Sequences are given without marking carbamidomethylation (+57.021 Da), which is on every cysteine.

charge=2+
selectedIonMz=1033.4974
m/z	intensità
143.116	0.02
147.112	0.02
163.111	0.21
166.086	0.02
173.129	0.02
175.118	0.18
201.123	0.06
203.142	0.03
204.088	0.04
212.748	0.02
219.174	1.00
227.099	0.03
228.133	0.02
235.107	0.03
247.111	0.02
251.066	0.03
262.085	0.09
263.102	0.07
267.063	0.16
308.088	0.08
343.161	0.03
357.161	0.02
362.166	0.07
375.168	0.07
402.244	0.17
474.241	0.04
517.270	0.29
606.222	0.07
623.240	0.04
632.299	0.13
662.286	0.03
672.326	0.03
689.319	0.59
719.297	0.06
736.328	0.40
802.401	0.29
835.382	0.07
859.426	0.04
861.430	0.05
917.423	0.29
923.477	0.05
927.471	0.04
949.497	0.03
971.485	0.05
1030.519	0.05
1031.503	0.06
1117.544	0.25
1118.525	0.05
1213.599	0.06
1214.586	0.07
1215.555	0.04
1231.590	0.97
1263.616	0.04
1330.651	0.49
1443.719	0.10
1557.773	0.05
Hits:
1. DFVM(ox)NLVNSLDIGN(deam)DNIR (confidence 99%)
Calculated mass: 2064.9786 Da | Matched intensity: 68% | From protein: Collagen alpha-3(VI) chain (COL6A3, P12111) | Location: 660-677 | Neutral mass: 2064.980 Da | Residues the ladder does not order: D1-F2, N16-I17
Marked peaks: internal-SL-CO 173.129, y1 175.118, internal-SL 201.123, internal-NL 228.133, a2 235.107, internal-VM(ox) 247.111, internal-M(ox)N 262.085, b2 263.102, internal-DNI 343.161, b3 362.166, internal-M(ox)NL 375.168, y3 402.244, y4 517.270, b5-NH3 606.222, b5 623.240, y5 632.299, b6-CH4SO 672.326, y6 689.319, b6-NH3 719.297, b6 736.328, y7 802.401, b7 835.382, y8 917.423, y9 1030.519, y10 1117.544, y11 1231.590, y12 1330.651, y13 1443.719, y14 1557.773

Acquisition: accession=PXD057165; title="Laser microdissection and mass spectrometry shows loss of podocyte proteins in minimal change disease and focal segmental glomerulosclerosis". Biological source: Homo sapiens. Conditions of this sample: material: kidney glomeruli (laser-microdissected, FFPE biopsy); clinical group: primary focal segmental glomerulosclerosis. Enzyme used for proteolysis: trypsin. Acquired on Q Exactive.